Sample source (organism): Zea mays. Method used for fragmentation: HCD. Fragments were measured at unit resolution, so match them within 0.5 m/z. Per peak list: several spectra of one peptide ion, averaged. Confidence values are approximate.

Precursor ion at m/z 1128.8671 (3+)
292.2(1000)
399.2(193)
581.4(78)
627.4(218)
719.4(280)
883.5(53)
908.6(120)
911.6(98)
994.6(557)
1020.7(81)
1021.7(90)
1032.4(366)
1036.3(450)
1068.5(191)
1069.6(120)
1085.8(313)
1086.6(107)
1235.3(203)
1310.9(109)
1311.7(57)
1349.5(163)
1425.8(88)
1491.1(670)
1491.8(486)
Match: YQLPGEDLDALVSVTNDEDLEHLVHEYDR
ID confidence: 90%
Alternatives: -
Formula: C147H222N38O54
Calculated mass: 3383.5794 Da
Residues the ladder does not order: Y1-Q2, P4-E6, D7-L8, D9-L11, S13-E18, L20-E21, H22-V24, H25-R29
Identified fragments: b2 = 292.2, y5 = 719.4, y14-H2O^2 = 883.5, y26^3 = 994.6, y17^2 = 1036.3, y8 = 1068.5, y8 isotope = 1069.6, y18^2 = 1085.8, y21^2 = 1235.3, y10 = 1310.9, y10 isotope = 1311.7, y23^2 = 1349.5, y11 = 1425.8, y26^2 = 1491.1